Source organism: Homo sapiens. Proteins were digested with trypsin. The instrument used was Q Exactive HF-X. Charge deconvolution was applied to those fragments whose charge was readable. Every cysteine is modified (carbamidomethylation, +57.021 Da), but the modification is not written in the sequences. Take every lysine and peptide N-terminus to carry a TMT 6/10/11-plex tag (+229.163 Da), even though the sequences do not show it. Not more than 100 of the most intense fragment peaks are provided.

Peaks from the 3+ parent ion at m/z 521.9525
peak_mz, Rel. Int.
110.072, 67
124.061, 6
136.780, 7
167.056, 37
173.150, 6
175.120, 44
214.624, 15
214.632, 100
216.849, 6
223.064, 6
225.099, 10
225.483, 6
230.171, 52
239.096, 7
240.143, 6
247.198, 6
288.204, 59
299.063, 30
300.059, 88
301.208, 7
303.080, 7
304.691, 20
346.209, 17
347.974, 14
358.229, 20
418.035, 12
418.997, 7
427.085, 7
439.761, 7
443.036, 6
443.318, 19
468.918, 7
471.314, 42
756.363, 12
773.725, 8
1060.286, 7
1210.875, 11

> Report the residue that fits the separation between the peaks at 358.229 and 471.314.
Measured gap 113.085 versus residue mass 113.084: a match to leucine or isoleucine (L/I).

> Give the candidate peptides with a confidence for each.
GALHTVSHEDIR
Reliability: firm, 99%
Lower-ranked matches: -

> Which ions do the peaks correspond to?
110.072 H immonium, 175.120 y1, 230.171 whole tag, 288.204 y2, 304.691 b4²⁺, 346.209 b5-H2O²⁺, 358.229 b2, 443.318 a3, 471.314 b3, 756.363 y6

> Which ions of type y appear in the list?
y1, y2 and y6.

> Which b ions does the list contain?
b2, b3 and b4.